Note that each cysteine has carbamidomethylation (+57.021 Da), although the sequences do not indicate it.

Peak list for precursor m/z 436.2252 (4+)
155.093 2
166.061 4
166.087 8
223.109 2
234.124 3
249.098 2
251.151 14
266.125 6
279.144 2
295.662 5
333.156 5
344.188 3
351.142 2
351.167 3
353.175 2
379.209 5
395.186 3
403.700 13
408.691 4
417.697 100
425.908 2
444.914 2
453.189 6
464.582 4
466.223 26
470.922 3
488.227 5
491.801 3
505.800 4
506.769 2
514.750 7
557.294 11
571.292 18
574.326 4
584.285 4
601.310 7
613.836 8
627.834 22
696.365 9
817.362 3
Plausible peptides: {"EDRRYNPPIIHQGF": "99%"}
Modifications: none | Elemental formula: C78H116N24O22 | Calculated monoisotopic mass: 1740.8696 Da | Cleavages seen: 9 of 13 | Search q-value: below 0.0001 | Organism: Mus musculus | Measured neutral mass: 1740.872 Da
Identified fragments:
417.70	b6++
466.22	b7++
627.83	b10++
571.29	b9++
251.15	int. IH
696.37	b11++
166.09	y1
601.31	y5
514.75	b8++
266.13	int. HQ
379.21	int. IHQ
333.16	y3-H2O
488.23	y4
584.29	y5-NH3
408.69	b6-H2O++
464.58	b11+++
817.36	b6-NH3
351.17	y3
279.14	b4++
223.11	y2

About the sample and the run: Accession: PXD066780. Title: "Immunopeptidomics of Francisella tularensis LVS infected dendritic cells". No protease was used to prepare these peptides. The instrument in this experiment was Q Exactive.